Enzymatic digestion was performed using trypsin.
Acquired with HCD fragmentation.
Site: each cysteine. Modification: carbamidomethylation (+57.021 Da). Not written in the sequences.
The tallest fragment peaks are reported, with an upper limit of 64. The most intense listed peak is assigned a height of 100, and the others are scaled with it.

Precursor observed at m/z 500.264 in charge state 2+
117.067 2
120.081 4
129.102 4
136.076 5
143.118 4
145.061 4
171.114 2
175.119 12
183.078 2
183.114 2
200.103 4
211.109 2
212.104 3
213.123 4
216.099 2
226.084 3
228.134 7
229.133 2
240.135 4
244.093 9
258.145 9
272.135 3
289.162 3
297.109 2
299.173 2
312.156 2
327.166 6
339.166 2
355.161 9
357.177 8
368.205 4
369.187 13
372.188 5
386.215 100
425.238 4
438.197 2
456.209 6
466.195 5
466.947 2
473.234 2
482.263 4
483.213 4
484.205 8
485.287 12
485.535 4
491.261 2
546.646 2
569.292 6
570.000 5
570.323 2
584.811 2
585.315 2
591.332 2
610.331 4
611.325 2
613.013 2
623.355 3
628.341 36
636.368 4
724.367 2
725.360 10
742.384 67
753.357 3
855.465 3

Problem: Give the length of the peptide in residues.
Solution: 9 residues in total.

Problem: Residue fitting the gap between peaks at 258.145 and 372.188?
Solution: The step is 114.043; asparagine (N) has residue mass 114.043 and matches it.

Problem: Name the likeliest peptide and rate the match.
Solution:
1) SGLNQ[Deamidated]IPNR, probability 0.99

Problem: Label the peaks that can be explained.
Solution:
117.067: a(2)
143.118: GL-CO internal
145.061: b(2)
171.114: GL internal
175.119: y(1)
212.104: PN internal
216.099: NQ[Deamidated]-CO internal
228.134: LN internal
240.135: b(3)-H2O
244.093: NQ[Deamidated] internal
258.145: b(3)
272.135: y(2)-NH3
289.162: y(2)
355.161: b(4)-NH3
357.177: LNQ[Deamidated] internal
368.205: y(3)-H2O
369.187: y(3)-NH3
372.188: b(4)
386.215: y(3)
484.205: b(5)-NH3
491.261: precursor-H2O 2+
628.341: y(5)
725.360: y(6)-NH3
742.384: y(6)
855.465: y(7)

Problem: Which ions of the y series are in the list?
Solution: y1, y2, y3, y5, y6 and y7.

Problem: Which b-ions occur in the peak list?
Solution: b2, b3 and b4.

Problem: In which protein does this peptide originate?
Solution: Pre-mRNA-processing-splicing factor 8 (PRPF8, Q6P2Q9), residues 1524 to 1532.

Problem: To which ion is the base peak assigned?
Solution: The ion y(3) gives the peak at m/z 386.215; it corresponds to the last 3 residues (PNR), charge 1+.